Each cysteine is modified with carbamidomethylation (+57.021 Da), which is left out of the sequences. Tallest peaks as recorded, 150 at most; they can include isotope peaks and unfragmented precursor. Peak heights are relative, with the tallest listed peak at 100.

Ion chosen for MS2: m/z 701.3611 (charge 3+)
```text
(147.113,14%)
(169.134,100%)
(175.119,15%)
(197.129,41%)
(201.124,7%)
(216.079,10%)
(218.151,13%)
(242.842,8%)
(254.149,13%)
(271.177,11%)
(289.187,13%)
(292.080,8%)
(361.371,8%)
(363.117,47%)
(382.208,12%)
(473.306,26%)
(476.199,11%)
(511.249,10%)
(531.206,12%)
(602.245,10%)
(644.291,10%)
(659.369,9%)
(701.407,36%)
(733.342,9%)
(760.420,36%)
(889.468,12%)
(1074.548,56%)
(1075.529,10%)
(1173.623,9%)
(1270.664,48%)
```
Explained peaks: 147.113 [y1], 169.134 [internal VP-28], 197.129 [internal VP], 201.124 [y2-17], 218.151 [y2], 254.149 [internal PVG], 271.177 [y3-18], 289.187 [y3], 292.080 [b2], 363.117 [b3], 382.208 [internal PVGQ], 473.306 [y5], 476.199 [b4], 511.249 [internal PVGQE], 644.291 [b6-18], 659.369 [y7], 733.342 [b7], 760.420 [y8], 889.468 [y9], 1074.548 [y11], 1173.623 [y12], 1270.664 [y13]
Top candidate: CMAISVAVPVGQETADALAAK
Confidence: 0.99
Molecular formula: C89H152N24O30S2
Monoisotopic mass: 2101.0548 Da
Explained intensity: 83%
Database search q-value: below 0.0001
Measured neutral mass: 2101.061 Da
Residues whose order the peaks leave open: C1-M2, S5-A7, G11-Q12, A15-D16, A17-L18

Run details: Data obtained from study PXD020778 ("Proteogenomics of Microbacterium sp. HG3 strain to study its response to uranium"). The sample comes from Microbacterium sp. Sample conditions: strain: HG3. Proteins were digested with trypsin. Acquisition instrument: Q Exactive HF.